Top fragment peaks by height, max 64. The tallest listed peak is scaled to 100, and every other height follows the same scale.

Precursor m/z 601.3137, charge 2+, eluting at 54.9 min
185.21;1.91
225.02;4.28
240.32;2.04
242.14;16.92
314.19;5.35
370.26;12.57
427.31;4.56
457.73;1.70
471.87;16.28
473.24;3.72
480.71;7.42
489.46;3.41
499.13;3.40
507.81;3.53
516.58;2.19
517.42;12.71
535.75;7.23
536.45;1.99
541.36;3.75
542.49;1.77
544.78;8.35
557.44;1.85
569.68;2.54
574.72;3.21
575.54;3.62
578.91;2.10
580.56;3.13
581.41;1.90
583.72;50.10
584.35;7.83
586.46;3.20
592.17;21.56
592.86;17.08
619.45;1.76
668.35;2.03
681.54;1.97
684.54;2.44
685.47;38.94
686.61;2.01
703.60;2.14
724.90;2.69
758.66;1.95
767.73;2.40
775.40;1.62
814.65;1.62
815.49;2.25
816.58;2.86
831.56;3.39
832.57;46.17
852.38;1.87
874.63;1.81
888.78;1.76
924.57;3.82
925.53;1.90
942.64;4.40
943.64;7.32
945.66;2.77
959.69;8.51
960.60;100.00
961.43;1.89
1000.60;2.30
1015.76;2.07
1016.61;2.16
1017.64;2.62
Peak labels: y1+ (185.21), y2+ (314.19), y3+ (427.31), y4+ (541.36), y6+ (685.47), y7+ (832.57), y8+ (960.60), y9++ (544.78), b2+ (242.14), b3+ (370.26), b4+ (517.42), b7+ (775.40), b9+ (1017.64), y6-NH3+ (668.35), y7-NH3+ (815.49), y8-H2O+ (942.64), y8-H2O++ (471.87), b5-H2O+ (586.46), b9-NH3+ (1000.60), a4+ (489.46), p-H2O++ (592.17), y4+ M+1 (542.49), y6+ M+1 (686.61), y8+ M+1 (961.43)
ID: LQQFSGNLER[Label:13C(6)15N(4)]
Probability: 0.99
Mods: a heavy SILAC label on R10
Formula: C45[13C]6H82N12[15N]4O17
Monoisotopic mass: 1200.6127 Da
Error: +0.2 ppm
Cleavages seen: 8 of 9
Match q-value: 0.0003
Species: Staphylococcus aureus
Stretches of unproven order: S5-G6

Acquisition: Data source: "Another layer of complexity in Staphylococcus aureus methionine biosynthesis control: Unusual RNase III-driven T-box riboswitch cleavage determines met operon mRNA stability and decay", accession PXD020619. Biological source: Staphylococcus aureus subsp. aureus str. Newman. Proteins were proteolysed with trypsin. Precursor fragmentation: CID. The fragment scans are low resolution (about ±0.5 m/z).